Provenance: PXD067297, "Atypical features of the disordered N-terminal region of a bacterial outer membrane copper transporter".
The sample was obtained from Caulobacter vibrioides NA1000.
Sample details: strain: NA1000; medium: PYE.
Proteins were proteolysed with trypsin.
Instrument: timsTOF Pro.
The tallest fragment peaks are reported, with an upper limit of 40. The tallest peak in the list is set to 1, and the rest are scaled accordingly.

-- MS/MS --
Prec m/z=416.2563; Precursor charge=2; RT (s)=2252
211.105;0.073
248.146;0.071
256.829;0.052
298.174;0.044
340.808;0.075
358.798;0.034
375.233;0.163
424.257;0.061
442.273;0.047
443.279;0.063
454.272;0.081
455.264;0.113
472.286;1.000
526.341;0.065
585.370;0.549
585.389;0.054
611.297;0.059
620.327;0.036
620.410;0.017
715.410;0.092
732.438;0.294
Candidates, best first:
- VFLPSLR, 99%
Molecular formula: C40H66N10O9
Calculated monoisotopic mass: 830.5014 Da
Precursor mass error: -4.1 ppm
Matched intensity: 77%
Cleavages seen: 4 of 6
Protein match: Transglutaminase-like enzyme (CCNA_01672, A0A0H3C8M8)
Location: 227-233
Organism: Caulobacter vibrioides
Measured neutral mass: 830.498 Da
Order not fixed by the main ion series: S5-R7
Fragment ions:
m/z 472.286: y4
m/z 585.370: y5
m/z 732.438: y6
m/z 375.233: y3
m/z 455.264: y4-NH3
m/z 715.410: y6-NH3
m/z 454.272: y4-H2O
m/z 298.174: internal-LPS